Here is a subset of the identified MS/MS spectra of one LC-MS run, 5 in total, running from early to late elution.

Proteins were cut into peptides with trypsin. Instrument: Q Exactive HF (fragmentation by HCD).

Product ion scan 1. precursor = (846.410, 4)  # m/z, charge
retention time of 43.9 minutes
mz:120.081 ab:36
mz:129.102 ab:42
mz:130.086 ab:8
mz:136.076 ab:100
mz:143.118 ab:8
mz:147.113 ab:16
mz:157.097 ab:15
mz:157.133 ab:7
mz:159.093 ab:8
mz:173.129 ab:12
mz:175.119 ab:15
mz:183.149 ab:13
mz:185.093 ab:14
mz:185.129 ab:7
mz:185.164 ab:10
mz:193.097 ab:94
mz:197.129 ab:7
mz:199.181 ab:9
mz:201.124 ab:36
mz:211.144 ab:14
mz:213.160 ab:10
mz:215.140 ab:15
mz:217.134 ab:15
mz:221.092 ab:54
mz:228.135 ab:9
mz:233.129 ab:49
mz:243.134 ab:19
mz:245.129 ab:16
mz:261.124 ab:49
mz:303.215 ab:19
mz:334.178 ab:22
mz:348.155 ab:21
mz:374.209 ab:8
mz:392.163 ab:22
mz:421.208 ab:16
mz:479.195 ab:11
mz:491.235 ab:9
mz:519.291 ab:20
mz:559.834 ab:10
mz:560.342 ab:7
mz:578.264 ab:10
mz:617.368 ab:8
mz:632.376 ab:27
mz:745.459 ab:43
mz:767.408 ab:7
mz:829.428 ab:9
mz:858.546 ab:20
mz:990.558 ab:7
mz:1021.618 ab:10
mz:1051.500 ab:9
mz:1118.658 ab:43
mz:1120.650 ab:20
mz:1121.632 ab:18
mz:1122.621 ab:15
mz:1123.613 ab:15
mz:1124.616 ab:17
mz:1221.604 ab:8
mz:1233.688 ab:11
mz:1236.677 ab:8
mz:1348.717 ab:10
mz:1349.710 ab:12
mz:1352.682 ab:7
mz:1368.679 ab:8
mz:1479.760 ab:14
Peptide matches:
1. GYISPYMVTDTDKMEAVMDDPYILITDRK isolated at M+2 (99%)
Order taken from the database: G1-Y2, P5-V17, T26-D27
Peak identities:
mz:120.081 ab:36 [?]
mz:129.102 ab:42 [y1-H2O]
mz:130.086 ab:8 [y1-NH3]
mz:136.076 ab:100 [immonium Y]
mz:143.118 ab:8 [?]
mz:147.113 ab:16 [y1]
mz:157.097 ab:15 [SP-CO internal]
mz:157.133 ab:7 [?]
mz:159.093 ab:8 [?]
mz:173.129 ab:12 [IS-CO internal]
mz:175.119 ab:15 [?]
mz:183.149 ab:13 [?]
mz:185.093 ab:14 [SP internal]
mz:185.129 ab:7 [?]
mz:185.164 ab:10 [?]
mz:193.097 ab:94 [a2]
mz:197.129 ab:7 [IT-H2O internal]
mz:199.181 ab:9 [?]
mz:201.124 ab:36 [IS internal]
mz:211.144 ab:14 [?]
mz:213.160 ab:10 [?]
mz:215.140 ab:15 [IT internal]
mz:217.134 ab:15 [?]
mz:221.092 ab:54 [b2]
mz:228.135 ab:9 [?]
mz:233.129 ab:49 [PY-CO internal]
mz:243.134 ab:19 [?]
mz:245.129 ab:16 [?]
mz:261.124 ab:49 [PY internal]
mz:303.215 ab:19 [y2]
mz:334.178 ab:22 [b3]
mz:348.155 ab:21 [SPY internal]
mz:374.209 ab:8 [PYI internal]
mz:392.163 ab:22 [PYM internal]
mz:421.208 ab:16 [b4]
mz:479.195 ab:11 [SPYM internal]
mz:491.235 ab:9 [PYMV internal]
mz:519.291 ab:20 [y4]
mz:559.834 ab:10 [y9++]
mz:560.342 ab:7 [?]
mz:578.264 ab:10 [?]
mz:617.368 ab:8 [?]
mz:632.376 ab:27 [y5]
mz:745.459 ab:43 [y6]
mz:767.408 ab:7 [?]
mz:829.428 ab:9 [?]
mz:858.546 ab:20 [y7]
mz:990.558 ab:7 [?]
mz:1021.618 ab:10 [y8]
mz:1051.500 ab:9 [?]
mz:1118.658 ab:43 [y9]
mz:1120.650 ab:20 [?]
mz:1121.632 ab:18 [?]
mz:1122.621 ab:15 [?]
mz:1123.613 ab:15 [?]
mz:1124.616 ab:17 [?]
mz:1221.604 ab:8 [?]
mz:1233.688 ab:11 [y10]
mz:1236.677 ab:8 [?]
mz:1348.717 ab:10 [y11]
mz:1349.710 ab:12 [y11 13C]
mz:1352.682 ab:7 [?]
mz:1368.679 ab:8 [?]
mz:1479.760 ab:14 [y12]

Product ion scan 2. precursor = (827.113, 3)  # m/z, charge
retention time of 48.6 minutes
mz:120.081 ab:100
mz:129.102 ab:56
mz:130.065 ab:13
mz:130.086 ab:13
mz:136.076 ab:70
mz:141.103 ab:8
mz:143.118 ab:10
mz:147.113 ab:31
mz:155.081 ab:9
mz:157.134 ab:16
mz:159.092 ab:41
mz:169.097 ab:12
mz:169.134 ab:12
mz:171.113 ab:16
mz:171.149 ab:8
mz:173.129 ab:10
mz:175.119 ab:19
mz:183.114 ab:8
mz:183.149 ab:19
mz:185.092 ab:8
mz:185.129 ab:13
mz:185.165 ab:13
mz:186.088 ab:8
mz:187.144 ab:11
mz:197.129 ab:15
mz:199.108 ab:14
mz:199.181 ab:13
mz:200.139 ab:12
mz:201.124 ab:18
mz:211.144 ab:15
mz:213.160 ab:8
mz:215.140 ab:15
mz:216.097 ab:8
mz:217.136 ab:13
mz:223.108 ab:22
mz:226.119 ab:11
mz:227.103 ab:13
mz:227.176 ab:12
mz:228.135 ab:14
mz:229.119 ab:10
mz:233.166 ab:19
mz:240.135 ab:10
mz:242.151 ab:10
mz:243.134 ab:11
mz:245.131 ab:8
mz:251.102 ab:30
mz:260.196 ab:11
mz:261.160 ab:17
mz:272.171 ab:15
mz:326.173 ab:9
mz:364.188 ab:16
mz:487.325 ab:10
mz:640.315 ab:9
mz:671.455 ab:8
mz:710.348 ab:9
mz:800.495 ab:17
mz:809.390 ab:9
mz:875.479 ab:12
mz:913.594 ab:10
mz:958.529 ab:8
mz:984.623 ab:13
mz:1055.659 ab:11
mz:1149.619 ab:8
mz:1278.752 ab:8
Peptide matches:
1. SYIFQASNTPAATAAAIEALNILK isolated at M+1 (90%)
Order taken from the database: S1-Y2, F4-A6, S7-A14, A16-I17, A19-L20
Peak identities:
mz:120.081 ab:100 [immonium F]
mz:129.102 ab:56 [y1-H2O]
mz:130.065 ab:13 [?]
mz:130.086 ab:13 [y1-NH3]
mz:136.076 ab:70 [immonium Y]
mz:141.103 ab:8 [?]
mz:143.118 ab:10 [?]
mz:147.113 ab:31 [y1]
mz:155.081 ab:9 [?]
mz:157.134 ab:16 [?]
mz:159.092 ab:41 [?]
mz:169.097 ab:12 [?]
mz:169.134 ab:12 [?]
mz:171.113 ab:16 [?]
mz:171.149 ab:8 [?]
mz:173.129 ab:10 [?]
mz:175.119 ab:19 [?]
mz:183.114 ab:8 [?]
mz:183.149 ab:19 [?]
mz:185.092 ab:8 [?]
mz:185.129 ab:13 [?]
mz:185.165 ab:13 [?]
mz:186.088 ab:8 [?]
mz:187.144 ab:11 [y3++]
mz:197.129 ab:15 [?]
mz:199.108 ab:14 [?]
mz:199.181 ab:13 [?]
mz:200.139 ab:12 [?]
mz:201.124 ab:18 [?]
mz:211.144 ab:15 [?]
mz:213.160 ab:8 [?]
mz:215.140 ab:15 [?]
mz:216.097 ab:8 [?]
mz:217.136 ab:13 [?]
mz:223.108 ab:22 [a2]
mz:226.119 ab:11 [?]
mz:227.103 ab:13 [?]
mz:227.176 ab:12 [?]
mz:228.135 ab:14 [?]
mz:229.119 ab:10 [?]
mz:233.166 ab:19 [?]
mz:240.135 ab:10 [PAA internal]
mz:242.151 ab:10 [?]
mz:243.134 ab:11 [?]
mz:245.131 ab:8 [?]
mz:251.102 ab:30 [b2]
mz:260.196 ab:11 [y2]
mz:261.160 ab:17 [?]
mz:272.171 ab:15 [?]
mz:326.173 ab:9 [?]
mz:364.188 ab:16 [b3]
mz:487.325 ab:10 [y4]
mz:640.315 ab:9 [?]
mz:671.455 ab:8 [y6]
mz:710.348 ab:9 [b6]
mz:800.495 ab:17 [y7]
mz:809.390 ab:9 [?]
mz:875.479 ab:12 [?]
mz:913.594 ab:10 [?]
mz:958.529 ab:8 [?]
mz:984.623 ab:13 [y9]
mz:1055.659 ab:11 [y10]
mz:1149.619 ab:8 [?]
mz:1278.752 ab:8 [?]

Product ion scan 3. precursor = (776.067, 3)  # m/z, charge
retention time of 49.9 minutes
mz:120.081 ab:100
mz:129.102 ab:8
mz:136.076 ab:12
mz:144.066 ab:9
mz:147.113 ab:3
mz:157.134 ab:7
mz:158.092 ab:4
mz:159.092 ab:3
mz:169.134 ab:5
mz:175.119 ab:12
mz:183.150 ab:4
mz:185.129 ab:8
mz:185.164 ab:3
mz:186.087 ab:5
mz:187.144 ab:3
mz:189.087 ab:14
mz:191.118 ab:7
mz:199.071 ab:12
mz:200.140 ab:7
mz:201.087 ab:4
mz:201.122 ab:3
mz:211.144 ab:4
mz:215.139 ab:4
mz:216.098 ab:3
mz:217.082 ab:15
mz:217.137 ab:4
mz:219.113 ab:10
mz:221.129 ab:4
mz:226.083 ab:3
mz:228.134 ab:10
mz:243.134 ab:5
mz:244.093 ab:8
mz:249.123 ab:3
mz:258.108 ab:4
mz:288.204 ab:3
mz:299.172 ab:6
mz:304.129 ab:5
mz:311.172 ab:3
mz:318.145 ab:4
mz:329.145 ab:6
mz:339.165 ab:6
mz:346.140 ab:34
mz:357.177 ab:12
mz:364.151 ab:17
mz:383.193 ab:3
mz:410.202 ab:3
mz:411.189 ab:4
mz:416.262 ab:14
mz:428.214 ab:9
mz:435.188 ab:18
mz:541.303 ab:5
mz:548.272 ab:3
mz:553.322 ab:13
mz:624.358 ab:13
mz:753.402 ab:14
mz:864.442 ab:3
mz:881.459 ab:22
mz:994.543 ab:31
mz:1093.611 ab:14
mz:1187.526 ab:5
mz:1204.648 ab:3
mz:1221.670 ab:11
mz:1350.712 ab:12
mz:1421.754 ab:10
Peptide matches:
1. DTFALENLAEQVLQEAHGALR isolated at M+1 (99%)
Order taken from the database: D1-T2, E6-L8, G18-A19
Peak identities:
mz:120.081 ab:100 [immonium F]
mz:129.102 ab:8 [?]
mz:136.076 ab:12 [?]
mz:144.066 ab:9 [?]
mz:147.113 ab:3 [?]
mz:157.134 ab:7 [AL-CO internal]
mz:158.092 ab:4 [y1-NH3]
mz:159.092 ab:3 [?]
mz:169.134 ab:5 [?]
mz:175.119 ab:12 [y1]
mz:183.150 ab:4 [?]
mz:185.129 ab:8 [AL internal]
mz:185.164 ab:3 [?]
mz:186.087 ab:5 [?]
mz:187.144 ab:3 [?]
mz:189.087 ab:14 [a2]
mz:191.118 ab:7 [FA-CO internal]
mz:199.071 ab:12 [b2-H2O]
mz:200.140 ab:7 [NL-CO internal]
mz:201.087 ab:4 [AE internal]
mz:201.122 ab:3 [?]
mz:211.144 ab:4 [?]
mz:215.139 ab:4 [LE-CO internal]
mz:216.098 ab:3 [EN-CO internal]
mz:217.082 ab:15 [b2]
mz:217.137 ab:4 [?]
mz:219.113 ab:10 [FA internal]
mz:221.129 ab:4 [TF-CO internal]
mz:226.083 ab:3 [EN-H2O internal]
mz:228.134 ab:10 [NL internal]
mz:243.134 ab:5 [LE internal]
mz:244.093 ab:8 [EN internal]
mz:249.123 ab:3 [TF internal]
mz:258.108 ab:4 [EQ internal]
mz:288.204 ab:3 [y2]
mz:299.172 ab:6 [NLA internal]
mz:304.129 ab:5 [?]
mz:311.172 ab:3 [?]
mz:318.145 ab:4 [?]
mz:329.145 ab:6 [AEQ internal]
mz:339.165 ab:6 [LEN-H2O internal]
mz:346.140 ab:34 [b3-H2O]
mz:357.177 ab:12 [LEN internal]
mz:364.151 ab:17 [b3]
mz:383.193 ab:3 [?]
mz:410.202 ab:3 [?]
mz:411.189 ab:4 [?]
mz:416.262 ab:14 [y4]
mz:428.214 ab:9 [ALEN internal]
mz:435.188 ab:18 [b4]
mz:541.303 ab:5 [?]
mz:548.272 ab:3 [b5]
mz:553.322 ab:13 [y5]
mz:624.358 ab:13 [y6]
mz:753.402 ab:14 [y7]
mz:864.442 ab:3 [?]
mz:881.459 ab:22 [y8]
mz:994.543 ab:31 [y9]
mz:1093.611 ab:14 [y10]
mz:1187.526 ab:5 [?]
mz:1204.648 ab:3 [y11-NH3]
mz:1221.670 ab:11 [y11]
mz:1350.712 ab:12 [y12]
mz:1421.754 ab:10 [y13]

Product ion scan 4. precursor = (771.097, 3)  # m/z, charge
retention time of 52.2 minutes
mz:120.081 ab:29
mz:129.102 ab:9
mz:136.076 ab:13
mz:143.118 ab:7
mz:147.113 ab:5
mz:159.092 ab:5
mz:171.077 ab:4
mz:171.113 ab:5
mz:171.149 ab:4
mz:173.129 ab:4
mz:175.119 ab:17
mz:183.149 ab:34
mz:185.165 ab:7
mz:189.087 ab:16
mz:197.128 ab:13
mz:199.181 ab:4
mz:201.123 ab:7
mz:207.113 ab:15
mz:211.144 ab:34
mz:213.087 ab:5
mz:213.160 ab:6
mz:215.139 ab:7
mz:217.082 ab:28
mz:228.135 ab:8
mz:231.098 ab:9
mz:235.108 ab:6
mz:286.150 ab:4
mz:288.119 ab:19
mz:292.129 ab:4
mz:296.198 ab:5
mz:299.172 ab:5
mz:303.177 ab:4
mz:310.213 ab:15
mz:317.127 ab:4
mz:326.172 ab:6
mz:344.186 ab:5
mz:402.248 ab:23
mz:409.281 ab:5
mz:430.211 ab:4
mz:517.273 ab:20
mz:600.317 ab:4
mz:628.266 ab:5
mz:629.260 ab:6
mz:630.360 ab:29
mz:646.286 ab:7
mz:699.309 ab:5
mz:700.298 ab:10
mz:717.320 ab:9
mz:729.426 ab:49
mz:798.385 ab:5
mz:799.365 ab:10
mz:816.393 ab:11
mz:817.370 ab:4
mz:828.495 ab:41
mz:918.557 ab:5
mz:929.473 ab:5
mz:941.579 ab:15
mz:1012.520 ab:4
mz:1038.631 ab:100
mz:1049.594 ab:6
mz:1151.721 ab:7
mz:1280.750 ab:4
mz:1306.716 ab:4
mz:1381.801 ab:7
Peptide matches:
1. SEAMNLAVITELPLVVIN(+0.98)VQR isolated at M+1 (90%)
Order taken from the database: S1-E2, M4-L6
Peak identities:
mz:120.081 ab:29 [?]
mz:129.102 ab:9 [?]
mz:136.076 ab:13 [?]
mz:143.118 ab:7 [AV-CO internal]
mz:147.113 ab:5 [?]
mz:159.092 ab:5 [?]
mz:171.077 ab:4 [?]
mz:171.113 ab:5 [AV internal]
mz:171.149 ab:4 [?]
mz:173.129 ab:4 [?]
mz:175.119 ab:17 [y1]
mz:183.149 ab:34 [LP-CO internal]
mz:185.165 ab:7 [VI-CO internal]
mz:189.087 ab:16 [a2]
mz:197.128 ab:13 [IT-H2O internal]
mz:199.181 ab:4 [?]
mz:201.123 ab:7 [?]
mz:207.113 ab:15 [?]
mz:211.144 ab:34 [LP internal]
mz:213.087 ab:5 [TE-H2O internal]
mz:213.160 ab:6 [VI internal]
mz:215.139 ab:7 [IT internal]
mz:217.082 ab:28 [b2]
mz:228.135 ab:8 [NL internal]
mz:231.098 ab:9 [TE internal]
mz:235.108 ab:6 [?]
mz:286.150 ab:4 [y2-NH3]
mz:288.119 ab:19 [b3]
mz:292.129 ab:4 [?]
mz:296.198 ab:5 [?]
mz:299.172 ab:5 [NLA internal]
mz:303.177 ab:4 [y2]
mz:310.213 ab:15 [PLV internal]
mz:317.127 ab:4 [AMN internal]
mz:326.172 ab:6 [?]
mz:344.186 ab:5 [?]
mz:402.248 ab:23 [y3]
mz:409.281 ab:5 [PLVV internal]
mz:430.211 ab:4 [AMNL internal]
mz:517.273 ab:20 [y4]
mz:600.317 ab:4 [?]
mz:628.266 ab:5 [?]
mz:629.260 ab:6 [b6-NH3]
mz:630.360 ab:29 [y5]
mz:646.286 ab:7 [b6]
mz:699.309 ab:5 [b7-H2O]
mz:700.298 ab:10 [b7-NH3]
mz:717.320 ab:9 [b7]
mz:729.426 ab:49 [y6]
mz:798.385 ab:5 [b8-H2O]
mz:799.365 ab:10 [b8-NH3]
mz:816.393 ab:11 [b8]
mz:817.370 ab:4 [?]
mz:828.495 ab:41 [y7]
mz:918.557 ab:5 [?]
mz:929.473 ab:5 [b9]
mz:941.579 ab:15 [y8]
mz:1012.520 ab:4 [b10-H2O]
mz:1038.631 ab:100 [y9]
mz:1049.594 ab:6 [?]
mz:1151.721 ab:7 [y10]
mz:1280.750 ab:4 [y11]
mz:1306.716 ab:4 [?]
mz:1381.801 ab:7 [y12]

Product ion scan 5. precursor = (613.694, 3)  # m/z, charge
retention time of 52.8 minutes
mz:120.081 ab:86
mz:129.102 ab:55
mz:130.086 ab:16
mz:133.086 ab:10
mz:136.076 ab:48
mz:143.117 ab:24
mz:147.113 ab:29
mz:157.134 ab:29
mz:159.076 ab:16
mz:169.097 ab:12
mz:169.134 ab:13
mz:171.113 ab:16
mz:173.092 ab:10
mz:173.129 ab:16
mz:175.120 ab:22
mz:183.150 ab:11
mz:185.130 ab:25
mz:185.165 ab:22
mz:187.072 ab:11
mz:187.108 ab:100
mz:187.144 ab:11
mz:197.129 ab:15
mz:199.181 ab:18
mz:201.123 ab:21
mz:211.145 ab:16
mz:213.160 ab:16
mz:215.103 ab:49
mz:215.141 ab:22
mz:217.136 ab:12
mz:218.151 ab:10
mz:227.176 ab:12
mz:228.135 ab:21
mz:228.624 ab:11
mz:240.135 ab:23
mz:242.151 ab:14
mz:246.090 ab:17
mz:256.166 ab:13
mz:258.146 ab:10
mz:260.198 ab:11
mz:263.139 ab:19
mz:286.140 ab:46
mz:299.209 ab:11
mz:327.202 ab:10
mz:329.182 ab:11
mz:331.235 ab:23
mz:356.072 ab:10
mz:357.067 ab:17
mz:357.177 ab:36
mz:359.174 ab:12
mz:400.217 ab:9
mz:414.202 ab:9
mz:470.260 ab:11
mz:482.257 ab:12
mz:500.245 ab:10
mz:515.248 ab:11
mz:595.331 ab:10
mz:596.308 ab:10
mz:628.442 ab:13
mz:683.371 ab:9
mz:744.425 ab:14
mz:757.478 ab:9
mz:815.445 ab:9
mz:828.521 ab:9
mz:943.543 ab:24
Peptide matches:
1. DVAAIVGGLVDAEALIALK isolated at M+1 (99%)
Protein match: NADH-ubiquinone oxidoreductase 75 kDa subunit, mitochondrial (NDUFS1, A0A8V1AA37); Order taken from the database: D1-V2, V6-G8, L9-V10, A14-I16
Peak identities:
mz:120.081 ab:86 [?]
mz:129.102 ab:55 [y1-H2O]
mz:130.086 ab:16 [y1-NH3]
mz:133.086 ab:10 [?]
mz:136.076 ab:48 [?]
mz:143.117 ab:24 [?]
mz:147.113 ab:29 [y1]
mz:157.134 ab:29 [?]
mz:159.076 ab:16 [?]
mz:169.097 ab:12 [?]
mz:169.134 ab:13 [?]
mz:171.113 ab:16 [?]
mz:173.092 ab:10 [?]
mz:173.129 ab:16 [?]
mz:175.120 ab:22 [?]
mz:183.150 ab:11 [?]
mz:185.130 ab:25 [?]
mz:185.165 ab:22 [?]
mz:187.072 ab:11 [?]
mz:187.108 ab:100 [a2]
mz:187.144 ab:11 [?]
mz:197.129 ab:15 [?]
mz:199.181 ab:18 [?]
mz:201.123 ab:21 [?]
mz:211.145 ab:16 [?]
mz:213.160 ab:16 [?]
mz:215.103 ab:49 [b2]
mz:215.141 ab:22 [?]
mz:217.136 ab:12 [?]
mz:218.151 ab:10 [?]
mz:227.176 ab:12 [?]
mz:228.135 ab:21 [GGL internal]
mz:228.624 ab:11 [?]
mz:240.135 ab:23 [?]
mz:242.151 ab:14 [VAA internal]
mz:246.090 ab:17 [?]
mz:256.166 ab:13 [AAI internal]
mz:258.146 ab:10 [a3]
mz:260.198 ab:11 [y2]
mz:263.139 ab:19 [?]
mz:286.140 ab:46 [b3]
mz:299.209 ab:11 [?]
mz:327.202 ab:10 [IVGG internal]
mz:329.182 ab:11 [a4]
mz:331.235 ab:23 [y3]
mz:356.072 ab:10 [?]
mz:357.067 ab:17 [?]
mz:357.177 ab:36 [b4]
mz:359.174 ab:12 [?]
mz:400.217 ab:9 [?]
mz:414.202 ab:9 [?]
mz:470.260 ab:11 [b5]
mz:482.257 ab:12 [?]
mz:500.245 ab:10 [?]
mz:515.248 ab:11 [?]
mz:595.331 ab:10 [?]
mz:596.308 ab:10 [?]
mz:628.442 ab:13 [y6]
mz:683.371 ab:9 [b8]
mz:744.425 ab:14 [?]
mz:757.478 ab:9 [y7]
mz:815.445 ab:9 [?]
mz:828.521 ab:9 [y8]
mz:943.543 ab:24 [y9]